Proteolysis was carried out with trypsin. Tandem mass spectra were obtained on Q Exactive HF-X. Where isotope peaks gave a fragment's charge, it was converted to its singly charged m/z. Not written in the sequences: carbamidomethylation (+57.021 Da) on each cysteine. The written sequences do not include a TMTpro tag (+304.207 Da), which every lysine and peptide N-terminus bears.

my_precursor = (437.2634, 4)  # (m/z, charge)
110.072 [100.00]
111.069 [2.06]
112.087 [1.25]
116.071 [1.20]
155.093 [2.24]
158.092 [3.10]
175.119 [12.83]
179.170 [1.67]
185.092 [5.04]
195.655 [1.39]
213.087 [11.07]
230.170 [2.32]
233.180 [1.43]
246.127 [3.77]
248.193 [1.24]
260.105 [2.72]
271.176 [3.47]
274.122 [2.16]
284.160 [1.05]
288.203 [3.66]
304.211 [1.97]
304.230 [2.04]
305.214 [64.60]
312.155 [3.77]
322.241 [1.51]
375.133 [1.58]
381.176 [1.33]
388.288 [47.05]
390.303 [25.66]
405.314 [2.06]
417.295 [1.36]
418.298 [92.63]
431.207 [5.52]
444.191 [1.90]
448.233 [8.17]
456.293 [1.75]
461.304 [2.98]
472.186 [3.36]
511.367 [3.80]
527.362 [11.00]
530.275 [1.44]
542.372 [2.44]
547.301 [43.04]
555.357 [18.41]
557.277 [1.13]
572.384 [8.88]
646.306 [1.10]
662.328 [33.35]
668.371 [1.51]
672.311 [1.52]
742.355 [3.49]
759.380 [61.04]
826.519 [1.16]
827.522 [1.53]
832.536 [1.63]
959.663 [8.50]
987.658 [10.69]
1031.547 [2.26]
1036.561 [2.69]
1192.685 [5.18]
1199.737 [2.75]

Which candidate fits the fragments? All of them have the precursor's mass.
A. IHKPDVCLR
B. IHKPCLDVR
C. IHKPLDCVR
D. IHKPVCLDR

A fits best.

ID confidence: very high, 99%
Peak annotations: H immonium = 110.072; b1 = 418.298; whole tag = 305.214; y6 = 759.380; y4 = 547.301; y5 = 662.328; a1 = 390.303; b2 = 555.357; y1 = 175.119; int PD = 213.087; a2 = 527.362; b3 = 987.658; a3 = 959.663; y3 = 448.233; y3-NH3 = 431.207; int PD-CO = 185.092; int CL-CO = 246.127; int PDV = 312.155; y2 = 288.203; y6-NH3 = 742.355; y2-NH3 = 271.176; int PDVC = 472.186; y1-NH3 = 158.092; b5 = 1199.737; int VC = 260.105; int CL = 274.122; int DVC = 375.133; y4-NH3 = 530.275; R-NH3 immonium = 112.087